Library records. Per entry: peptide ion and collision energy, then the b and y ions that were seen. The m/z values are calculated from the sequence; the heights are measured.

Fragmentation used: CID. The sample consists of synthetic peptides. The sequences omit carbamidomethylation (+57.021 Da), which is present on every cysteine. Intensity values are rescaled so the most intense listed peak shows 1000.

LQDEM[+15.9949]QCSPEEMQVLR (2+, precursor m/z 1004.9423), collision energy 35
288.203: 51 y2; 357.177: 47 b3; 387.271: 160 y3; 486.219: 75 b4; 501.258: 15 y8++; 515.330: 264 y4; 633.255: 102 b5; 646.370: 567 y5; 761.313: 119 b6; 762.336: 113 y12++;
775.413: 484 y6; 826.857: 21 y13++; 884.371: 239 y14++; 904.456: 137 y7; 921.344: 231 b7; 948.400: 78 y15++; 1001.508: 21 y8; 1008.376: 10 b8; 1088.541: 1000 y9; 1105.429: 32 b9;
1234.471: 110 b10; 1248.571: 580 y10; 1363.514: 125 b11; 1376.630: 296 y11; 1494.555: 132 b12; 1523.665: 176 y12; 1622.613: 107 b13; 1652.708: 50 y13; 1721.682: 103 b14; 1767.735: 137 y14;
1834.766: 130 b15

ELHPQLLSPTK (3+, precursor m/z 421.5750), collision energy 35
147.113: 13 y1; 173.110: 33 y3++; 216.626: 96 y4++; 239.126: 2 b4++; 243.134: 8 b2; 248.160: 14 y2; 273.168: 117 y5++; 303.156: 9 b5++; 329.710: 39 y6++; 345.213: 223 y3;
359.698: 7 b6++; 380.193: 26 b3; 393.740: 202 y7++; 416.240: 6 b7++; 432.245: 1000 y4; 442.266: 108 y8++; 459.756: 15 b8++; 477.246: 6 b4; 508.282: 3 b9++; 510.795: 30 y9++;
545.329: 361 y5; 558.806: 7 b10++; 567.338: 11 y10++; 605.304: 5 b5; 658.413: 47 y6; 718.388: 9 b6; 786.472: 1 y7; 883.525: 1 y8; 918.504: 1 b8

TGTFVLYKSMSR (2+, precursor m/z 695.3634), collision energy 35
260.124: 119 b3; 262.151: 48 y2; 393.191: 68 y3; 407.193: 90 b4; 480.223: 622 y4; 492.271: 160 y8++; 499.271: 48 b9++; 506.261: 154 b5; 564.792: 63 b10++; 565.805: 207 y9++;
608.308: 522 b11++; 608.318: 522 y5; 616.329: 339 y10++; 619.345: 101 b6; 644.840: 109 y11++; 771.382: 925 y6; 782.408: 118 b7; 884.466: 1000 y7; 910.503: 62 b8; 983.534: 339 y8;
997.535: 67 b9; 1128.576: 47 b10; 1130.603: 117 y9; 1215.608: 81 b11; 1231.650: 5 y10; 1288.672: 10 y11

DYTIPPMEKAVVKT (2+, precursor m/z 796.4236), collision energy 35
248.160: 14 y2; 279.098: 31 b2; 347.229: 10 y3; 380.145: 136 b3; 446.297: 6 y4; 453.260: 1 y8++; 493.229: 24 b4; 501.786: 16 y9++; 517.334: 6 y5; 538.260: 1 b9++;
550.313: 312 y10++; 590.282: 3 b5; 606.855: 31 y11++; 623.313: 5 b11++; 645.429: 16 y6; 657.378: 32 y12++; 672.847: 11 b12++; 687.335: 14 b6; 736.895: 41 b13++; 738.910: 94 y13++;
774.472: 21 y7; 818.375: 4 b7; 905.512: 5 y8; 947.418: 7 b8; 1002.565: 51 y9; 1075.513: 1 b9; 1099.618: 1000 y10; 1146.550: 8 b10; 1212.702: 18 y11; 1245.618: 47 b11;
1313.750: 9 y12; 1344.687: 74 b12; 1472.782: 1 b13; 1476.813: 1 y13

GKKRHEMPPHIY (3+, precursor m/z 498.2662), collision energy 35
182.081: 52 y1; 186.124: 15 b2; 265.142: 1 y4++; 295.165: 94 y2; 304.193: 19 b5++; 313.668: 21 y5++; 368.714: 53 b6++; 379.189: 4 y6++; 432.224: 47 y3; 434.235: 81 b7++;
470.320: 20 b4; 482.761: 42 b8++; 512.239: 10 y8++; 529.277: 16 y4; 531.287: 130 b9++; 599.817: 1000 b10++; 607.379: 16 b5; 626.330: 112 y5; 654.338: 177 y10++; 656.359: 155 b11++;
718.385: 3 y11++; 736.421: 6 b6; 757.370: 15 y6; 867.462: 16 b7; 886.413: 3 y7; 964.515: 2 b8; 1023.472: 1 y8

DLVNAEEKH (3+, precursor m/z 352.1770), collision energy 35
142.589: 1 y2++; 156.077: 24 y1; 207.111: 3 y3++; 229.118: 114 b2; 271.632: 3 y4++; 284.172: 7 y2; 307.151: 15 y5++; 328.187: 11 b3; 364.172: 182 y6++; 413.214: 22 y3;
413.706: 1000 y7++; 450.227: 7 b8++; 470.248: 11 y8++; 513.267: 1 b5; 542.257: 3 y4; 613.294: 4 y5; 642.309: 1 b6; 727.337: 1 y6; 771.352: 1 b7

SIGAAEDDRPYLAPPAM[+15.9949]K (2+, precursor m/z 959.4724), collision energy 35
294.148: 11 y2; 329.182: 3 b4; 365.185: 12 y3; 400.219: 9 b5; 462.238: 34 y4; 502.268: 11 y9++; 529.262: 11 b6; 559.291: 446 y5; 580.318: 8 y10++; 588.270: 4 b11++;
630.328: 62 y6; 637.832: 25 y11++; 644.289: 36 b7; 680.331: 29 b13++; 695.345: 12 y12++; 728.857: 17 b14++; 743.412: 34 y7; 759.316: 69 b8; 777.383: 16 b15++; 795.385: 26 y14++;
812.902: 16 b16++; 830.904: 13 y15++; 859.414: 110 y16++; 886.420: 32 b17++; 906.475: 27 y8; 915.417: 118 b9; 1003.528: 44 y9; 1012.469: 4 b10; 1159.629: 152 y10; 1175.533: 29 b11;
1274.656: 112 y11; 1288.617: 146 b12; 1359.654: 1000 b13; 1389.683: 27 y12; 1456.707: 46 b14; 1518.726: 14 y13; 1553.759: 1 b15; 1589.763: 10 y14; 1624.797: 33 b16; 1717.821: 5 y16;
1771.832: 7 b17

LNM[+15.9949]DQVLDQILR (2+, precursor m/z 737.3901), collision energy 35
228.134: 33 b2; 288.203: 178 y2; 375.170: 39 b3; 379.232: 2 y6++; 401.287: 156 y3; 490.197: 152 b4; 529.346: 392 y4; 550.309: 2 y9++; 618.255: 124 b5; 623.827: 317 y10++;
644.373: 710 y5; 680.848: 249 y11++; 717.324: 232 b6; 757.457: 1000 y6; 830.408: 152 b7; 856.525: 455 y7; 945.435: 164 b8; 984.584: 235 y8; 1073.493: 90 b9; 1099.611: 315 y9;
1186.577: 136 b10; 1246.646: 117 y10; 1299.661: 152 b11; 1360.689: 4 y11

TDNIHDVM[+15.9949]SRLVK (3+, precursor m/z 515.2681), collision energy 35
147.113: 17 y1; 180.136: 16 y3++; 217.082: 140 b2; 246.181: 17 y2; 258.187: 25 y4++; 291.138: 7 b5++; 331.125: 106 b3; 348.651: 12 b6++; 359.265: 31 y3; 398.185: 1000 b7++;
424.755: 278 y7++; 444.209: 121 b4; 482.268: 275 y8++; 550.798: 771 y9++; 581.268: 33 b5; 593.269: 50 b10++; 602.398: 46 y5; 607.340: 237 y10++; 649.812: 218 b11++; 664.361: 887 y11++;
696.295: 132 b6; 699.346: 394 b12++; 721.875: 215 y12++; 749.434: 41 y6; 795.363: 288 b7; 848.502: 23 y7; 942.399: 3 b8; 963.529: 12 y8; 1029.431: 3 b9

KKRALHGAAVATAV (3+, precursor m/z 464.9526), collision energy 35
189.123: 52 y2; 257.197: 1 b2; 290.171: 21 y3; 299.213: 1 b5++; 361.208: 9 y4; 367.743: 2 b6++; 396.254: 157 b7++; 398.719: 2 y9++; 431.772: 1 b8++; 460.277: 2 y5;
484.335: 1 b4; 516.825: 49 b10++; 531.314: 1 y6; 552.343: 157 b11++; 597.419: 1 b5; 602.351: 2 y7; 602.867: 323 b12++; 632.878: 3 y13++; 638.386: 1000 b13++; 659.372: 1 y8;
791.500: 1 b7; 796.431: 1 y9

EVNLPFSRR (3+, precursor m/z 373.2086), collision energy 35
166.114: 1 y2++; 175.119: 3 y1; 209.630: 5 y3++; 229.118: 4 b2; 283.164: 19 y4++; 331.220: 8 y2; 331.690: 1000 y5++; 343.161: 1 b3; 388.232: 83 y6++; 418.252: 1 y3;
445.254: 157 y7++; 456.245: 1 b4; 494.788: 1 y8++; 565.320: 1 y4; 662.373: 1 y5; 775.457: 1 y6

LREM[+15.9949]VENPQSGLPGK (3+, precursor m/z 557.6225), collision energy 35
200.121: 3 b3++; 204.134: 52 y2; 236.150: 4 y5++; 270.192: 22 b2; 279.666: 6 y6++; 301.187: 741 y3; 323.173: 28 b5++; 387.694: 185 b6++; 392.222: 1000 y8++; 399.235: 8 b3;
414.271: 72 y4; 444.716: 256 b7++; 449.243: 148 y9++; 471.293: 222 y5; 493.242: 90 b8++; 513.764: 51 y10++; 546.270: 560 b4; 557.271: 1 b9++; 558.325: 2 y6; 563.299: 14 y11++;
629.298: 61 b11++; 645.339: 128 b5; 685.840: 531 b12++; 686.383: 613 y7; 701.338: 21 y13++; 734.367: 41 b13++; 762.877: 44 b14++; 774.381: 166 b6; 779.388: 332 y14++; 783.436: 419 y8;
888.424: 573 b7; 897.479: 112 y9; 985.477: 8 b8; 1026.521: 8 y10; 1113.536: 1 b9; 1125.590: 1 y11; 1257.589: 2 b11; 1272.625: 1 y12

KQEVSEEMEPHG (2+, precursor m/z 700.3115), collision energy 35
213.098: 65 y2; 257.161: 34 b2; 310.151: 418 y3; 350.142: 5 y6++; 351.177: 25 b6++; 386.203: 45 b3; 414.663: 2 y7++; 415.698: 3 b7++; 439.194: 68 y4; 458.179: 11 y8++;
481.218: 4 b8++; 485.272: 100 b4; 507.713: 9 y9++; 545.740: 13 b9++; 570.234: 165 y5; 572.235: 37 y10++; 572.304: 37 b5; 594.266: 11 b10++; 636.264: 142 y11++; 662.796: 642 b11++;
699.277: 1 y6; 701.346: 6 b6; 828.319: 114 y7; 830.389: 133 b7; 915.351: 475 y8; 961.430: 160 b8; 1014.420: 243 y9; 1090.472: 1000 b9; 1143.462: 333 y10; 1187.525: 72 b10;
1271.521: 187 y11